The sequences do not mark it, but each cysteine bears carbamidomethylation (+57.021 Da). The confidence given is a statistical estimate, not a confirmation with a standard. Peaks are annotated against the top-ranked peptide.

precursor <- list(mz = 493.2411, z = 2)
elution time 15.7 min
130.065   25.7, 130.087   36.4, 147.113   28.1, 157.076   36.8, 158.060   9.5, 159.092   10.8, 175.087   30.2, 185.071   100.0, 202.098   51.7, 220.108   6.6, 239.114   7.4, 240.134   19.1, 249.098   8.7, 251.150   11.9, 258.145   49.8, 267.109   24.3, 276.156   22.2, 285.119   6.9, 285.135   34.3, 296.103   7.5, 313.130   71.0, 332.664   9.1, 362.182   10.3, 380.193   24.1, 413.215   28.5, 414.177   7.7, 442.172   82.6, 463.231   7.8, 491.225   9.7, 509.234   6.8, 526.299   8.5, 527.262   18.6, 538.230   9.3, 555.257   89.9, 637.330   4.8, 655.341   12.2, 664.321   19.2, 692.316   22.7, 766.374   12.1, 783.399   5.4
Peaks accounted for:
ion	m/z
y1-NH3	130.09
y1	147.11
imm(W)	159.09
a1	175.09
int(HE-CO)	239.11
int(HE-H2O)	249.10
int(LH)	251.15
y2-H2O	258.15
int(HE)	267.11
y2	276.16
b2-H2O	313.13
int(ELH-H2O)	362.18
int(ELH)	380.19
y3	413.22
b3-H2O	442.17
int(ELHE)	509.23
y4	526.30
b4-H2O	555.26
y5-H2O	637.33
y5	655.34
b5-H2O	692.32
y6-NH3	766.37
y6	783.40
Best match: W(+15.99)QELHEK
Match confidence: 0.90
Chemical formula: C44H64N12O14
Calculated mass: 984.4665 Da
Share of listed intensity explained: 62%
Bond coverage: 6 of 6
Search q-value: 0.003
Taxon: Equus caballus
Residues the ladder does not order: none

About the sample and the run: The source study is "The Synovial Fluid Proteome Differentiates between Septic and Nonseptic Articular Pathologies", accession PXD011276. Source organism: Equus caballus. The sample: material: synovial fluid; health: healthy; collection: post mortem, abattoir; extract: ProteoMiner low-abundance protein enrichment, on-bead tryptic digest. Protein cleavage by trypsin. Data acquired on Q Exactive.